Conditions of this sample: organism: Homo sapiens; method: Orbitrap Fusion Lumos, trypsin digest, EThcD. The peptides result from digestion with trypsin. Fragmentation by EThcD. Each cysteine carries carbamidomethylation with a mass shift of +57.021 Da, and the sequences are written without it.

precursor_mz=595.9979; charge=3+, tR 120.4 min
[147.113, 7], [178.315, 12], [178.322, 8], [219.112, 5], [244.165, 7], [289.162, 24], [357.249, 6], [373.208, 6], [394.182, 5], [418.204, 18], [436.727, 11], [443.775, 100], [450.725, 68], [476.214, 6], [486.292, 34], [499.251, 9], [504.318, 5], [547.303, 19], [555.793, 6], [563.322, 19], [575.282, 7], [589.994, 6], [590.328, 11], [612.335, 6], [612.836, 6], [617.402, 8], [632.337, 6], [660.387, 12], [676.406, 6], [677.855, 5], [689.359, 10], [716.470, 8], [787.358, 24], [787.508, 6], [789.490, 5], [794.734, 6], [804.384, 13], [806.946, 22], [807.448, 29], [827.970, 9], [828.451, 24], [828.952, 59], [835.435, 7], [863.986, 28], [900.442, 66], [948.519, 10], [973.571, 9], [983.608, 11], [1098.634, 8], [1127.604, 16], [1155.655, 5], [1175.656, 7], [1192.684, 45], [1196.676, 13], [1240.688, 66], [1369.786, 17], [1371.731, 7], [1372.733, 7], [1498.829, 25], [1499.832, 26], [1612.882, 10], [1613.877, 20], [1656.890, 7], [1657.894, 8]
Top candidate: RDELTGDIPIIMLTAK - 99%
Mods: none | Elemental formula: C78H136N20O25S | Theoretical neutral mass: 1784.9706 Da | Error: +0.7 ppm | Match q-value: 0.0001 | Measured neutral mass: 1784.972 Da
Assigned peaks:
[147.113, 7] y1, [178.315, 12] n/a, [178.322, 8] n/a, [219.112, 5] n/a, [244.165, 7] n/a, [289.162, 24] c2, [357.249, 6] n/a, [373.208, 6] n/a, [394.182, 5] b7(2+), [418.204, 18] c3, [436.727, 11] n/a, [443.775, 100] y8(2+), [450.725, 68] b8(2+), [476.214, 6] n/a, [486.292, 34] n/a, [499.251, 9] b9(2+), [504.318, 5] n/a, [547.303, 19] z5, [555.793, 6] b10(2+), [563.322, 19] y5, [575.282, 7] n/a, [589.994, 6] precursor-H2O(3+), [590.328, 11] precursor-H2O(3+) M+1, [612.335, 6] b11(2+), [612.836, 6] b11(2+) M+1, [617.402, 8] n/a, [632.337, 6] c5, [660.387, 12] z6, [676.406, 6] y6, [677.855, 5] b12(2+), [689.359, 10] c6, [716.470, 8] n/a, [787.358, 24] b7, [787.508, 6] n/a, [789.490, 5] y7, [794.734, 6] n/a, [804.384, 13] c7, [806.946, 22] n/a, [807.448, 29] n/a, [827.970, 9] n/a, [828.451, 24] n/a, [828.952, 59] c15(2+), [835.435, 7] n/a, [863.986, 28] n/a, [900.442, 66] b8, [948.519, 10] n/a, [973.571, 9] n/a, [983.608, 11] z9, [1098.634, 8] z10, [1127.604, 16] c10, [1155.655, 5] z11, [1175.656, 7] n/a, [1192.684, 45] n/a, [1196.676, 13] n/a, [1240.688, 66] c11, [1369.786, 17] z13, [1371.731, 7] c12, [1372.733, 7] c12 M+1, [1498.829, 25] z14, [1499.832, 26] z14+H, [1612.882, 10] n/a, [1613.877, 20] n/a, [1656.890, 7] c15, [1657.894, 8] c15 M+1
Further peaks fit a co-eluting peptide: AFDAAVIFLPK, 2+, precursor 596.34. Ions: b2 219.112, y2 244.165, y3 357.249, b5 476.214, y4 504.318, b6 575.282, y5 617.402, y6 716.470, y7 787.508, b8 835.435, b9 948.519, y9 973.571